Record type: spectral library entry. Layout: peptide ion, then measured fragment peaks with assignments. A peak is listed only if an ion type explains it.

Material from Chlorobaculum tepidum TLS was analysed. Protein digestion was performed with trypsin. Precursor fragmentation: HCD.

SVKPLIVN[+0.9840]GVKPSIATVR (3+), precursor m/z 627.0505
183.149/124 int PL-CO,185.164/49 int IV-CO,187.108/119 b2
201.123/49 int SI,211.144/308 int PL,213.160/41 int IV
272.124/44 int VN[+0.9840]G,324.228/211 int PLI,372.225/69 y7++
423.297/45 int PLIV,436.271/78 y8++,446.272/64 y4
514.316/77 y10++,538.324/82 int PLIVN[+0.9840],559.354/48 y5
565.018/87 y16+++,621.365/103 y12++,638.424/52 b6
646.388/93 y6,677.906/133 y13++,734.448/82 y14++
743.441/999 y7,773.969/46 y15-H2O++,782.975/878 y15++
847.024/136 y16++,871.537/225 y8,970.604/45 y9
1027.626/191 y10,1142.654/268 y11,1241.723/199 y12
1354.806/42 y13
Probability: 0.99

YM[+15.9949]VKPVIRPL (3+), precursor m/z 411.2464
211.144/407 y2-H2O,229.154/88 y2,310.212/218 int PVI
311.106/126 b2,385.256/182 y3,438.308/128 int KPVI
498.340/460 y4,597.408/219 y5,694.461/999 y6
822.562/93 y7
Probability: 0.99

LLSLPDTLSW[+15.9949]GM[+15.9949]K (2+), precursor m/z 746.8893
199.180/919 a2,201.123/177 int LS,213.087/135 int PD
227.175/746 b2,296.197/987 b3-H2O,314.135/86 int PDT
314.208/622 b3,351.170/75 y3,427.218/66 int LPDT
489.244/85 y4-CH4SO,514.253/69 int PDTLS,524.741/88 y9-H2O++
533.749/193 y9++,535.233/124 y4-H2O,553.248/65 y4
576.278/176 y5-CH4SO,640.276/212 y5,790.408/136 y7-CH4SO
854.407/179 y7,905.438/74 y8-CH4SO,969.439/96 y8
1002.489/999 y9-CH4SO,1048.477/183 y9-H2O,1066.488/881 y9
1115.577/78 y10-CH4SO,1202.604/179 y11-CH4SO,1248.585/67 y11-H2O
1266.600/139 y11
Probability: 0.90